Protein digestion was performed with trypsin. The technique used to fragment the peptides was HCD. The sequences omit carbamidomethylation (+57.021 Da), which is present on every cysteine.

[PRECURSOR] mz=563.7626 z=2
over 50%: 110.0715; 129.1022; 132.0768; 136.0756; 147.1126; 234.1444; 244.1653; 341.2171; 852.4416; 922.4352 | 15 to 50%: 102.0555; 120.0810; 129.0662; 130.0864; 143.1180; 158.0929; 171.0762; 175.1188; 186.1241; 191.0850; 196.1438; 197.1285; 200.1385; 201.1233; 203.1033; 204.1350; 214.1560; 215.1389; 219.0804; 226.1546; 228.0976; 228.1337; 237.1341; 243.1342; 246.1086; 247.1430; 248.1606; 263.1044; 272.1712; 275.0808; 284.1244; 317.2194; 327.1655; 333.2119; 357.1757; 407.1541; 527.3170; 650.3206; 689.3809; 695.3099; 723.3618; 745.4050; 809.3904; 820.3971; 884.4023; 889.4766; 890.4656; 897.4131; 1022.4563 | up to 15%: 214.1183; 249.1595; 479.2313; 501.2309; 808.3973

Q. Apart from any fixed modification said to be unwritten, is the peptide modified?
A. No modification to report.

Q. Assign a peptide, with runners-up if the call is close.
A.
1. NCYNELVSK (0.98)

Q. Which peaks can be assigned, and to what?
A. {"immonium Y": 136.0756, "y1-H2O": 129.1022, "y1": 147.1126, "y2": 234.1444, "y7": 852.4416, "y4-NH3++": 215.1389, "b2": 275.0808, "y6": 689.3809, "y1-NH3": 130.0864, "y3": 333.2119, "immonium E": 102.0555, "internal NEL": 357.1757, "internal YNE": 407.1541}

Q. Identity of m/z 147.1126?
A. You are looking at y1 at m/z 147.1126, which corresponds to the last residue (K), charge 1+.

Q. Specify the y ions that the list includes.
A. y1, y2, y3, y6 and y7.